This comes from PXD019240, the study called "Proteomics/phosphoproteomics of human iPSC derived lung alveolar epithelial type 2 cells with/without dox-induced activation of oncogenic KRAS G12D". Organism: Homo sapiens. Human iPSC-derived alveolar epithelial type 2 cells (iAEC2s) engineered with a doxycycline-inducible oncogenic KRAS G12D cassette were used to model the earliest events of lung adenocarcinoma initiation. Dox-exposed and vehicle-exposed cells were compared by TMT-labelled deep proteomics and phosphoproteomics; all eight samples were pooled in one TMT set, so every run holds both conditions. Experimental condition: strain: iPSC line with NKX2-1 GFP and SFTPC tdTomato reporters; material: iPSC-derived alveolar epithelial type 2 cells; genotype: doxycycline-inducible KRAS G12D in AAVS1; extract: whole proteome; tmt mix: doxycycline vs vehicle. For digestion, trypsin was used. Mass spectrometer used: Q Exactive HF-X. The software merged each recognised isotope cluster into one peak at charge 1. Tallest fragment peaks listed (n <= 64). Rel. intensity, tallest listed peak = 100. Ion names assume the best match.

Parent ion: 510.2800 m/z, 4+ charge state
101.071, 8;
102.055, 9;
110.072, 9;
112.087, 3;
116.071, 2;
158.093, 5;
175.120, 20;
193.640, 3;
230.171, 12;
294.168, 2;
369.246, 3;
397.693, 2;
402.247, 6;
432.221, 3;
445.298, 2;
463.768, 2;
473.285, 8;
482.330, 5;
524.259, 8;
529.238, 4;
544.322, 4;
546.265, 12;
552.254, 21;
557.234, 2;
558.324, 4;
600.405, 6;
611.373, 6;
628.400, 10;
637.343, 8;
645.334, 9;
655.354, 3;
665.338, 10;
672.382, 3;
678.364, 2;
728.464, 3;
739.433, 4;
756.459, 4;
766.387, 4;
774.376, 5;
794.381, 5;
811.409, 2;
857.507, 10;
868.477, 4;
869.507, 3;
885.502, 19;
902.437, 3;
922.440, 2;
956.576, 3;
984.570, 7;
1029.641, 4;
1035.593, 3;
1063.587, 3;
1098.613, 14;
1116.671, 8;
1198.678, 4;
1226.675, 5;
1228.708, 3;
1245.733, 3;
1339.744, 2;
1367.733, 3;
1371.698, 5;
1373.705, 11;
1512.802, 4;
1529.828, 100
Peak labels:
| m/z | ion |
|---|---|
| 175.120 | y1 |
| 402.247 | y4 |
| 473.285 | y5 |
| 544.322 | y6 |
| 672.382 | y7 |
| 1029.641 | y8 |
| 1116.671 | y9 |
| 294.168 | b2 |
| 552.254 | b4 |
| 665.338 | b5 |
| 794.381 | b6 |
| 397.693 | b6^2 |
| 922.440 | b7 |
| 158.093 | y1-17 |
| 655.354 | y7-17 |
| 524.259 | a4 |
| 637.343 | a5 |
| 766.387 | a6 |
| 628.400 | internal K[+229.1629]QAA |
| 101.071 | imm Q |
| 102.055 | imm E |
| 110.072 | imm H |
| 112.087 | imm R-17 |
| 230.171 | whole tag |
Peptide: HREELEQSK[+229.1629]QAAGGLR
P(correct): 99%
Modified residues: a TMT 6/10/11-plex tag on K9
Elemental formula: C82[13C]4H145N28[15N]O28
Precursor error: -0.5 ppm
Cleavages seen: 11 of 15
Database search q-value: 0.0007
Taxon: Homo sapiens
Precursor neutral mass: 2037.091 Da
Order taken from the database: H1-R2, G13-L15